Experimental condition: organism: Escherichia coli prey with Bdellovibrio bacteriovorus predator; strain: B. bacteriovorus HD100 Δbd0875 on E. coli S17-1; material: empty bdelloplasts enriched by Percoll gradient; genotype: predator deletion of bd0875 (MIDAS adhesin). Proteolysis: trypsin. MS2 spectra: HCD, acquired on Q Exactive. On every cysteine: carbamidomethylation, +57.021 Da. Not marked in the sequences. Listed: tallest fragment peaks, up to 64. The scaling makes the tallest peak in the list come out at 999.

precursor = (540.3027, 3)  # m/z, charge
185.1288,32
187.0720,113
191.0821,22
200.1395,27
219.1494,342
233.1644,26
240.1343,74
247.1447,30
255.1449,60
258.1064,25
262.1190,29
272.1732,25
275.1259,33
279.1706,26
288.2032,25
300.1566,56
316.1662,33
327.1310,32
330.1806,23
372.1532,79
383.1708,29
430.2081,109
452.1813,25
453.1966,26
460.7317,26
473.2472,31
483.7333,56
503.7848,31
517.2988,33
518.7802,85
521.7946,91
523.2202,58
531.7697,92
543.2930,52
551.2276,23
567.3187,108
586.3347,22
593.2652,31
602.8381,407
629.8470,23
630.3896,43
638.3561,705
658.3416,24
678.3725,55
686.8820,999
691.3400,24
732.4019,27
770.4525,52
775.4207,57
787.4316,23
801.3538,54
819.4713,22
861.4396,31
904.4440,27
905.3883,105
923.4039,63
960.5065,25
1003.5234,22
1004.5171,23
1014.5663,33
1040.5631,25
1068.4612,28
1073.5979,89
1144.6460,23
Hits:
1. FVPAALVEAILNSPR and a sodium ion in place of a proton (+21.982 Da), position not fixed by the fragments (good, 90%)
Precursor neutral mass: 1617.886 Da
Fragment matches:
185.1288,32 internal-AL
187.0720,113 ?
191.0821,22 ?
200.1395,27 ?
219.1494,342 a_2
233.1644,26 ?
240.1343,74 internal-PAA
247.1447,30 b_2
255.1449,60 y_2-NH3
258.1064,25 ?
262.1190,29 ?
272.1732,25 y_2
275.1259,33 ?
279.1706,26 ?
288.2032,25 ?
300.1566,56 ?
316.1662,33 ?
327.1310,32 ?
330.1806,23 ?
372.1532,79 ?
383.1708,29 ?
430.2081,109 ?
452.1813,25 ?
453.1966,26 ?
460.7317,26 ?
473.2472,31 y_4
483.7333,56 ?
503.7848,31 ?
517.2988,33 ?
518.7802,85 ?
521.7946,91 ?
523.2202,58 ?
531.7697,92 ?
543.2930,52 ?
551.2276,23 ?
567.3187,108 y_10^2
586.3347,22 y_5
593.2652,31 ?
602.8381,407 y_11^2
629.8470,23 y_12-NH3^2
630.3896,43 ?
638.3561,705 y_12^2
658.3416,24 ?
678.3725,55 y_13-NH3^2
686.8820,999 y_13^2
691.3400,24 ?
732.4019,27 ?
770.4525,52 y_7
775.4207,57 ?
787.4316,23 ?
801.3538,54 ?
819.4713,22 ?
861.4396,31 ?
904.4440,27 y_8-NH3
905.3883,105 ?
923.4039,63 ?
960.5065,25 ?
1003.5234,22 y_9-NH3
1004.5171,23 ?
1014.5663,33 ?
1040.5631,25 ?
1068.4612,28 ?
1073.5979,89 ?
1144.6460,23 ?